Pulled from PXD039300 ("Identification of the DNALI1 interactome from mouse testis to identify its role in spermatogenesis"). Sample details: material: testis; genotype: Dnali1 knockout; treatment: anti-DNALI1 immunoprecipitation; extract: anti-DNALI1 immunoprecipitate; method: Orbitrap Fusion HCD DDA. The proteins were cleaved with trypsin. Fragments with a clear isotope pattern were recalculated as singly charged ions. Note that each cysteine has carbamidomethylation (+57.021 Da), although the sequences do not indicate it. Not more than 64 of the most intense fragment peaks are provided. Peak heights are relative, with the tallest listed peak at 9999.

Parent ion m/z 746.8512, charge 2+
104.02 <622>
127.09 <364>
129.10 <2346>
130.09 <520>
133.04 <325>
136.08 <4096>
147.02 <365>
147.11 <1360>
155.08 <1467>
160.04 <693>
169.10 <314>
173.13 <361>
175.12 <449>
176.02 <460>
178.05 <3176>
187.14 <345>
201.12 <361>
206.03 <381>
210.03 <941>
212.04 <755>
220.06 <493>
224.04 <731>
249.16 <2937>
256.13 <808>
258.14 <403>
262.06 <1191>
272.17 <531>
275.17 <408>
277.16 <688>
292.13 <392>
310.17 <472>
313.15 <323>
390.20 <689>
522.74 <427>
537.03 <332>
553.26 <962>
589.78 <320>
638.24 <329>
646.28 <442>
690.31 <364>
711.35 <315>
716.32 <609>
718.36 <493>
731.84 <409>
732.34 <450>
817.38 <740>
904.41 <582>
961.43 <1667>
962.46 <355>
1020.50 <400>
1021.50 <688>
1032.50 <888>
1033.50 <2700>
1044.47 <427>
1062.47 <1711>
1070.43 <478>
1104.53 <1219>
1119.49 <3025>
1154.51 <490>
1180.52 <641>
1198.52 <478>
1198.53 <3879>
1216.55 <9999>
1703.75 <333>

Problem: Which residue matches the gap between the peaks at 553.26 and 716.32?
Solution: Delta = 163.06; match: tyrosine (Y) (residue mass 163.06).

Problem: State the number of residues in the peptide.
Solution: Residue count: 13.

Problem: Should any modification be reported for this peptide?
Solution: No modifications to list.

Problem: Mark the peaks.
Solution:
147.11 y1
390.20 y3
553.26 y4
716.32 y5
817.38 y6
904.41 y7
961.43 y8
1062.47 y9
1119.49 y10
1216.55 y11
690.31 y12^2+
277.16 b2
129.10 y1-18
130.09 y1-17
258.14 y2-18
1044.47 y9-18
522.74 y9-18^2+
1198.53 y11-18
249.16 a2
127.09 internal PG-28
155.08 internal PG
256.13 internal PGT
313.15 internal PGTG
136.08 imm. Y

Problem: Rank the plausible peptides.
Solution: IYPGTGSTYYNEK (confident, 99%)

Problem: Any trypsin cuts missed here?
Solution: It has none.

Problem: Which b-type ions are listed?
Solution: b2.

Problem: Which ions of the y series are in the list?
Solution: y1, y3, y4, y5, y6, y7, y8, y9, y10, y11 and y12.

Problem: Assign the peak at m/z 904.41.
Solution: m/z 904.41 is y7: the last 7 residues (STYYNEK), charge 1+.